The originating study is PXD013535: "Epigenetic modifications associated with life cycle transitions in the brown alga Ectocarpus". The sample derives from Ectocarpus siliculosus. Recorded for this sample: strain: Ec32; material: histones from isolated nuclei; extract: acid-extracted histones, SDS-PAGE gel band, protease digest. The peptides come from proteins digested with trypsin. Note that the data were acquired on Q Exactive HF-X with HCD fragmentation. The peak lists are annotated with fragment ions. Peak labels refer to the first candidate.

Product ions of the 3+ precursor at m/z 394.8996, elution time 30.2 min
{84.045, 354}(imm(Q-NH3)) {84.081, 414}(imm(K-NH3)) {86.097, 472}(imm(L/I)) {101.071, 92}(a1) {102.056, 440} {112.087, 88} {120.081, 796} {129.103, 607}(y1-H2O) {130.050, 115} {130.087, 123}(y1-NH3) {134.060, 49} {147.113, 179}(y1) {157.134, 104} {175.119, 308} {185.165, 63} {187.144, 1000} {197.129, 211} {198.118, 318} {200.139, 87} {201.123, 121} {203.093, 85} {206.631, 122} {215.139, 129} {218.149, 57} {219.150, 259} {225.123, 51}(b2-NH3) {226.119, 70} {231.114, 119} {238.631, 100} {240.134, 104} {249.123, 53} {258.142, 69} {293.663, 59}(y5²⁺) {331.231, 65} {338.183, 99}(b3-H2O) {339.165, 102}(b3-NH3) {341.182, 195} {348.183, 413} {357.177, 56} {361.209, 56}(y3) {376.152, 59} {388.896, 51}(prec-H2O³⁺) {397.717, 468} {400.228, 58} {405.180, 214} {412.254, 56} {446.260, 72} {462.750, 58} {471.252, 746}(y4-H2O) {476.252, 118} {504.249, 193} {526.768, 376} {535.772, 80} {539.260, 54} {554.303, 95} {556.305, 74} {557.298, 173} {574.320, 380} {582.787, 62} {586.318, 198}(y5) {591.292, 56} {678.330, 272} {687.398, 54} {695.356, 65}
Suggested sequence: QLNIKPQVDK [0.90]
Mass error: +0.1 ppm; Intensity explained: 29%; Cleavages seen: 3 of 9; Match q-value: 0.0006; Measured neutral mass: 1181.677 Da; Order taken from the database: Q1-K5, P6-Q7, V8-D9